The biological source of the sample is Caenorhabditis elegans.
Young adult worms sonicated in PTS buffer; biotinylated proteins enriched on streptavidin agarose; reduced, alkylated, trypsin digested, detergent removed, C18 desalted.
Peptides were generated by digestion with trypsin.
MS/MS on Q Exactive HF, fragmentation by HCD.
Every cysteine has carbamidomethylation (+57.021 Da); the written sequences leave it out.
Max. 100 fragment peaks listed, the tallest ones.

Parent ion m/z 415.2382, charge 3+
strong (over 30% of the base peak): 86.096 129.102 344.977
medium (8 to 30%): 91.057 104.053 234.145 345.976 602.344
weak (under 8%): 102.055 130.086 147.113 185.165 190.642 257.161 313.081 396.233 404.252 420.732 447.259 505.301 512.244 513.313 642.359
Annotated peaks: 147.11: y1 +K; 234.15: y2 +S; 404.25: y4 +VA; 505.30: y5 +T; 602.34: y6 +P; 513.31: b4; 257.16: b4²⁺; 642.36: b5 +E; 420.73: b7²⁺ +PT; 129.10: y1-H2O; 130.09: y1-NH3; 190.64: b3-H2O²⁺; 86.10: immonium L/I; 102.06: immonium E
Candidate sequences:
1. RKLDEPTVASK (prob. 99%)
PTMs: none | Share of listed intensity explained: 47% | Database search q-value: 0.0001 | Protein: Nucleolin homolog 1 (nucl-1, O45181) | Protein positions: 520-530 | Species: Caenorhabditis elegans | Order taken from the database: R1-D4, V8-A9